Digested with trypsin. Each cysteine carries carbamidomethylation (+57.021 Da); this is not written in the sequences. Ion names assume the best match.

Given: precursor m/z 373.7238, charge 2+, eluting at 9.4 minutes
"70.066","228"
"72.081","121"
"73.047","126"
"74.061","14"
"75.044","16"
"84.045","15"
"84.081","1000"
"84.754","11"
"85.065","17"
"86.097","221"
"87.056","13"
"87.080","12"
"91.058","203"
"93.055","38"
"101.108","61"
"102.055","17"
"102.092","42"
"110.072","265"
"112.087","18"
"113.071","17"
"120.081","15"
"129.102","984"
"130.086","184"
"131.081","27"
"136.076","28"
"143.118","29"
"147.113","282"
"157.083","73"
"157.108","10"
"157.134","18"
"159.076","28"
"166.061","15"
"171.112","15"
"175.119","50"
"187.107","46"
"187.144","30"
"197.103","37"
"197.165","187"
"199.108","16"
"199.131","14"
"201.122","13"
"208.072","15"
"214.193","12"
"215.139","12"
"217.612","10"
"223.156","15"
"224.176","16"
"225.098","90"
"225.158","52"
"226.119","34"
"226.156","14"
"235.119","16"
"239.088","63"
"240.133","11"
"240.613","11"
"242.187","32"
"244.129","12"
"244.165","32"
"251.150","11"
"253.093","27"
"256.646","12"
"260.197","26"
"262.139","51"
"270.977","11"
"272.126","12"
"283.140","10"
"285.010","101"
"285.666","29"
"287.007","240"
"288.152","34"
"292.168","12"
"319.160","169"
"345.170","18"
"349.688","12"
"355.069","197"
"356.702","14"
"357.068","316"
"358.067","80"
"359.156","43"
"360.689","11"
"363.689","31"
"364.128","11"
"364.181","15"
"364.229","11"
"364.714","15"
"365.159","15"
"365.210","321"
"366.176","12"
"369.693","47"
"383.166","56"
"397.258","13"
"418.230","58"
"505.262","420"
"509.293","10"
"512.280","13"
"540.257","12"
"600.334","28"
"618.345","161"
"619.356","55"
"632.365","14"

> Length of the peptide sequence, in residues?
Residue count: 7.

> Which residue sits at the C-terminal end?
Lysine, i.e. K.

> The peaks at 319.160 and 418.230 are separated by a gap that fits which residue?
The difference is 99.070, which corresponds to valine (V), residue mass 99.068.

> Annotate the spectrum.
y1 +K: 147.11
y2 +D: 262.14
y3 +G: 319.16
y4 +V: 418.23
y5 +S: 505.26
y6 +I: 618.35
b2 +KI: 242.19
b6: 600.33
y1-H2O: 129.10
y1-NH3: 130.09
y2-H2O: 244.13
b2-H2O: 224.18
b2-NH3: 225.16
a1: 101.11
a2: 214.19
precursor-H2O²⁺: 364.71
precursor-NH3²⁺: 365.21
int(SVGD): 359.16
immonium V: 72.08
immonium K-NH3: 84.08
immonium L/I: 86.10

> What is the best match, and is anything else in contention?
KISVGDK 0.99

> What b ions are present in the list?
b2 and b6.

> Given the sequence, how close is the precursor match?
That is an error of -0.5 ppm, since the calculated m/z is 373.7240.

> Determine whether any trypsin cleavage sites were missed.
n = 1; after K1.